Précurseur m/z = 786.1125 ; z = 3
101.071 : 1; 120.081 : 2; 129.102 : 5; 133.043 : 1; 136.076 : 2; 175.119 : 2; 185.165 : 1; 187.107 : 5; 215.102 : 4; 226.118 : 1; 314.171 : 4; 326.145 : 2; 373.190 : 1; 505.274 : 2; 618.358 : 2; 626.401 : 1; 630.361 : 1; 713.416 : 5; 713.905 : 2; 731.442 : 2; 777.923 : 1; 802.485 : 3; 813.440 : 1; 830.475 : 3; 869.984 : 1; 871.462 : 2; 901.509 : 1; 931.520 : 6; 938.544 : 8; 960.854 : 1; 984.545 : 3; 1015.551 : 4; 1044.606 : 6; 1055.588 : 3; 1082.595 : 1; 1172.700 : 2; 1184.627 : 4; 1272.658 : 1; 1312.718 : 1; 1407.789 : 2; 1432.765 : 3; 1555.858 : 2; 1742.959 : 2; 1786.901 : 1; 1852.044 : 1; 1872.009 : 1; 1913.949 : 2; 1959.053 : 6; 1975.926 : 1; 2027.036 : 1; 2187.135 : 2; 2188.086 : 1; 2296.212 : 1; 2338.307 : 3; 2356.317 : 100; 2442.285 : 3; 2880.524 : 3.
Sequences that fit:
* LRSGGTEGLLAEKLEALITQTR [0.99]
Precursor error: +1.5 ppm
Explained intensity: 66%
Backbone bonds with an ion: 11 of 21
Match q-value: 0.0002
Protein match: Signal recognition particle subunit SRP68 (SRP68, Q9UHB9)
Residues: 265-286
Measured neutral mass: 2355.316 Da
What each peak is: imm. Q 101.071, y1+ 175.119, internal LAE 314.171, y4+ 505.274, y5+ 618.358, b14++ 713.416, y6+ 731.442, b15++ 777.923, y7+ 802.485, b16++ 813.440, b17++ 869.984, b9+ 871.462, y8+ 931.520, b10+ 984.545, y9+ 1044.606, b11+ 1055.588, b21-H2O++ 1082.595, y10+ 1172.700, b12+ 1184.627, b13+ 1312.718, b14-H2O+ 1407.789, b18+ 1852.044, p+ 2356.317

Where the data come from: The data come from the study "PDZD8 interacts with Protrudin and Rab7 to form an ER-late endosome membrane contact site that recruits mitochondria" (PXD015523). This sample is of Homo sapiens origin. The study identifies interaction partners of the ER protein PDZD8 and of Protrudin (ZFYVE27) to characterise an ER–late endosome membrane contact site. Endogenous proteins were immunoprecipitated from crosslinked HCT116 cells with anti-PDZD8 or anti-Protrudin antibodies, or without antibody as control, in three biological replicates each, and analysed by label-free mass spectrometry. Sample conditions: strain: HCT116; material: cells; treatment: DSP crosslinking; extract: immunoprecipitation, on-bead tryptic digest. Protease used: trypsin. Acquired on Q Exactive Plus. These are deconvoluted peaks, so an ion of higher charge, the precursor included, can appear at its 1+ m/z.